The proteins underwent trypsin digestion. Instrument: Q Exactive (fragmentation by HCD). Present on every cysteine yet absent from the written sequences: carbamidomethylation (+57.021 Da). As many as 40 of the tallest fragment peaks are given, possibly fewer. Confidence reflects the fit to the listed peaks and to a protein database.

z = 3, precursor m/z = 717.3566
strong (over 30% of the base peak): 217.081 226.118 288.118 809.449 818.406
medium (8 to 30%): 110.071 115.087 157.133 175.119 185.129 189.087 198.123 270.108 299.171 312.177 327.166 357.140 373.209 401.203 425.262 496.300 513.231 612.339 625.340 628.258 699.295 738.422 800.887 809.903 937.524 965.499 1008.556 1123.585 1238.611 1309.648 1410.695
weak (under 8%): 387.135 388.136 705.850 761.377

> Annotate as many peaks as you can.
110.071 -> Imm-H, 157.133 -> AL-CO internal, 175.119 -> y(1), 185.129 -> AL internal, 189.087 -> a(2), 198.123 -> PQ-CO internal, 217.081 -> b(2), 226.118 -> PQ internal, 270.108 -> b(3)-H2O, 288.118 -> b(3), 299.171 -> ALN internal, 312.177 -> y(2), 327.166 -> PQT internal, 373.209 -> a(4), 401.203 -> b(4), 425.262 -> y(3), 496.300 -> y(4), 513.231 -> PQTAD internal, 625.340 -> y(5), 628.258 -> PQTADD internal, 705.850 -> y(13)²⁺, 738.422 -> y(6), 818.406 -> y(15)²⁺, 937.524 -> y(8), 1008.556 -> y(9), 1123.585 -> y(10), 1238.611 -> y(11), 1309.648 -> y(12), 1410.695 -> y(13)

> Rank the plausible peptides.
{"SEALNPQTADDAQALEALHR": "99%"}

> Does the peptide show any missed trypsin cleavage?
No site was missed.